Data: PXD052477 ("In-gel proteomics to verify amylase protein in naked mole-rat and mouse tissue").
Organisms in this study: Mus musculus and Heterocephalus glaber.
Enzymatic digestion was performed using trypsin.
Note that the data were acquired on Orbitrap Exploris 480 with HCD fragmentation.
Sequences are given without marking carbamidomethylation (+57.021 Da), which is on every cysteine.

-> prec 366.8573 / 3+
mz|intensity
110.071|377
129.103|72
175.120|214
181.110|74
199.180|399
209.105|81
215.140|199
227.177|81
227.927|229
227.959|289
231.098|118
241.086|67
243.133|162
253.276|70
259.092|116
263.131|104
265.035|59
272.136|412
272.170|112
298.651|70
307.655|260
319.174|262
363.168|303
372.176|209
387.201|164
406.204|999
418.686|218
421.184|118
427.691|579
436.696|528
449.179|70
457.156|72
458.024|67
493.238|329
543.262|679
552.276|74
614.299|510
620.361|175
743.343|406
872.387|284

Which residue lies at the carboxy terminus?
It is arginine (R).

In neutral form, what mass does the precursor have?
The value is 1097.550 Da, the product of (m/z − 1.00728) and 3.

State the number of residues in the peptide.
The peptide has 10 residues.

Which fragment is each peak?
y1 +R = 175.120 | y3 +SG = 319.174 | y4 +S = 406.204 | y5 +H = 543.262 | y5^2 = 272.136 | y6 +A = 614.299 | y6^2 = 307.655 | y7 +E = 743.343 | y7^2 = 372.176 | y8 +E = 872.387 | y8^2 = 436.696 | y9^2 +I = 493.238 | b2 +II = 227.177 | y5-18^2 = 263.131 | y6-18^2 = 298.651 | y7-18^2 = 363.168 | y8-18^2 = 427.691 | a2 = 199.180 | int(AH-28) = 181.110 | int(AH) = 209.105 | int(IE-28) = 215.140 | int(EE-28) = 231.098 | int(IE) = 243.133 | int(EE) = 259.092 | immonium H = 110.071

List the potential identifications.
{"IIEEAHSSGR": 0.99}

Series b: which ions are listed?
b2.

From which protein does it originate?
Ethanolamine-phosphate phospho-lyase (Etnppl, Q8BWU8, Mus musculus), residues 196 to 205.

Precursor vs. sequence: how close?
We calculate m/z 366.8561, so the error is +3.2 ppm.